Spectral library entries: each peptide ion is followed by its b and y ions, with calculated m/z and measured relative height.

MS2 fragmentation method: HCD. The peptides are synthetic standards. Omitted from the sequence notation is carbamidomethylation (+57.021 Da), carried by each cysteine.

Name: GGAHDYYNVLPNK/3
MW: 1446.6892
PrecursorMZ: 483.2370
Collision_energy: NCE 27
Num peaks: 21
115.050 1 b2
147.113 3 y1
179.608 2 y3(2+)
236.150 3 y4(2+)
261.156 9 y2
285.684 1 y5(2+)
301.122 1 b6(2+)
342.706 1 y6(2+)
358.208 100 y3
382.654 2 b7(2+)
438.173 4 b5
439.675 9 b8(2+)
471.293 45 y4
489.209 4 b9(2+)
570.361 15 y5
601.237 14 b6
684.404 12 y6
764.300 15 b7
878.343 33 b8
977.411 18 b9
1090.495 1 b10

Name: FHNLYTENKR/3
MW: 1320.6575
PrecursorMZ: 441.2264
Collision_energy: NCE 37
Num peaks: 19
175.119 64 y1
209.132 9 y3(2+)
256.634 1 b4(2+)
285.135 100 b2
303.214 25 y2
324.177 9 y5(2+)
399.178 86 b3
405.709 4 y6(2+)
417.257 56 y3
462.251 1 y7(2+)
512.262 27 b4
546.299 52 y4
587.802 1 y9(2+)
647.347 75 y5
675.325 3 b5
776.373 2 b6
810.410 36 y6
923.495 5 y7
1037.537 7 y8

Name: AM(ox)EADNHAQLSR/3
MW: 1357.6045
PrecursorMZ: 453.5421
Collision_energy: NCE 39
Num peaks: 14
175.119 39 y1
219.080 12 b2
252.150 6 y4(2+)
262.151 20 y2
356.198 33 y6(2+)
375.235 31 y3
413.220 11 y7(2+)
470.733 9 y8(2+)
503.294 61 y4
506.252 14 y9(2+)
574.331 100 y5
711.390 16 y6
825.433 14 y7
940.460 8 y8

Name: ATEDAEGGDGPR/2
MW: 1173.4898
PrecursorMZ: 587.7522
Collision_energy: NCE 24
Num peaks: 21
173.092 33 b2
175.119 1 y1
272.172 4 y2
302.135 6 b3
329.193 22 y3
379.675 2 y8(2+)
417.162 25 b4
444.220 7 y4
488.199 23 b5
501.242 16 y5
501.710 38 y10(2+)
552.234 23 y11(2+)
558.263 100 y6
617.241 23 b6
674.263 5 b7
687.306 70 y7
758.343 39 y8
846.311 6 b9
873.370 64 y9
903.333 1 b10
1002.412 56 y10

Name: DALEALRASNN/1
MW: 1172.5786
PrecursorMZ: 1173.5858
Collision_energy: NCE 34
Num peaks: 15
187.071 10 b2
247.104 4 y2
300.155 23 b3
405.173 4 y4
429.198 35 b4
500.235 56 b5
561.274 8 y5
613.319 18 b6
674.358 5 y6
745.395 47 y7
769.420 35 b7
840.457 6 b8
927.489 9 b9
1041.532 92 b10
1058.559 100 y10

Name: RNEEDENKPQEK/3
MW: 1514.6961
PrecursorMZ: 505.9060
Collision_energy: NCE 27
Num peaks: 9
147.113 20 y1
372.206 51 y6(2+)
436.727 12 y7(2+)
494.241 19 y8(2+)
501.267 100 y4
644.263 54 b5
685.303 19 b11(2+)
773.306 43 b6
887.349 16 b7

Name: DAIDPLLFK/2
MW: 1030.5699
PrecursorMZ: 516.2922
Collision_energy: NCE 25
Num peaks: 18
147.113 5 y1
187.071 43 b2
294.181 11 y2
300.155 16 b3
309.205 9 y5(2+)
366.718 1 y6(2+)
407.265 6 y3
415.182 16 b4
423.260 17 y7(2+)
458.779 2 y8(2+)
520.349 2 y4
617.402 96 y5
625.319 2 b6
732.429 100 y6
738.403 4 b7
845.513 70 y7
885.472 2 b8
916.550 2 y8

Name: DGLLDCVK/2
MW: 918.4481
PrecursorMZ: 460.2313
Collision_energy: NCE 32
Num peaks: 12
147.113 11 y1
173.056 14 b2
246.181 11 y2
286.140 15 b3
317.665 3 y5(2+)
374.207 2 y6(2+)
399.224 1 b4
406.212 26 y3
521.239 68 y4
634.323 100 y5
747.407 15 y6
804.428 13 y7

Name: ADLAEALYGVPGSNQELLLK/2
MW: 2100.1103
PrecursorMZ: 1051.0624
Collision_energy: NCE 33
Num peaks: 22
147.113 4 y1
260.197 5 y2
300.155 19 b3
371.193 13 b4
373.281 4 y3
486.365 5 y4
500.235 20 b5
571.272 30 b6
615.408 4 y5
684.356 11 b7
743.466 3 y6
847.420 4 b8
857.509 3 y7
904.441 6 b9
944.541 2 y8
1001.563 4 y9
1098.615 100 y10
1197.684 7 y11
1254.705 21 y12
1417.769 16 y13
1530.853 4 y14
1601.890 2 y15

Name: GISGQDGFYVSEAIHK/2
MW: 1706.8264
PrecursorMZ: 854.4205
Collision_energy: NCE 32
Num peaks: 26
147.113 16 y1
171.113 30 b2
258.145 19 b3
284.172 84 y2
315.166 4 b4
397.256 20 y3
443.225 5 b5
468.293 31 y4
558.252 12 b6
575.798 3 y10(2+)
597.336 15 y5
633.312 4 y11(2+)
684.367 100 y6
697.341 4 y12(2+)
725.852 10 y13(2+)
762.342 8 b8
769.368 29 y14(2+)
783.436 73 y7
925.405 6 b9
946.499 86 y8
1093.568 24 y9
1150.589 69 y10
1265.616 74 y11
1393.675 8 y12
1450.696 12 y13
1537.728 20 y14

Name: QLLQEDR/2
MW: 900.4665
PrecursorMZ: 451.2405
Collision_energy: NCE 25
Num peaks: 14
175.119 13 y1
242.150 34 b2
274.127 12 y4(2+)
290.146 27 y2
330.669 43 y5(2+)
355.234 13 b3
387.211 2 y6(2+)
419.188 67 y3
483.293 1 b4
547.247 91 y4
612.335 1 b5
660.331 100 y5
727.362 1 b6
773.415 10 y6

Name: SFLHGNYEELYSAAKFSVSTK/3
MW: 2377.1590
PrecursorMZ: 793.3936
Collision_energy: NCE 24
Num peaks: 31
147.113 14 y1
235.108 29 b2
248.160 7 y2
335.193 6 y3
348.192 7 b3
410.193 5 b7(2+)
434.250 10 y8(2+)
469.769 8 y9(2+)
485.251 21 b4
513.285 19 y10(2+)
521.293 11 y5
539.235 10 b9(2+)
594.817 15 y11(2+)
595.777 11 b10(2+)
651.359 8 y12(2+)
668.361 19 y6
677.309 6 b11(2+)
780.401 6 y14(2+)
796.456 16 y7
861.933 7 y15(2+)
867.493 22 y8
918.954 17 y16(2+)
929.444 6 b16(2+)
938.531 15 y9
947.465 100 y17(2+)
1015.995 59 y18(2+)
1025.563 23 y10
1072.537 14 y19(2+)
1077.464 30 b9
1188.626 18 y11
1190.548 24 b10

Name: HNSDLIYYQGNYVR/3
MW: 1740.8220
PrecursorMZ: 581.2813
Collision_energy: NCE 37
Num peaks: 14
175.119 37 y1
252.109 35 b2
274.187 9 y2
339.141 3 b3
437.251 8 y3
454.168 54 b4
551.294 10 y4
567.252 94 b5
608.315 100 y5
680.336 70 b6
736.374 80 y6
843.400 23 b7
899.437 57 y7
1062.500 31 y8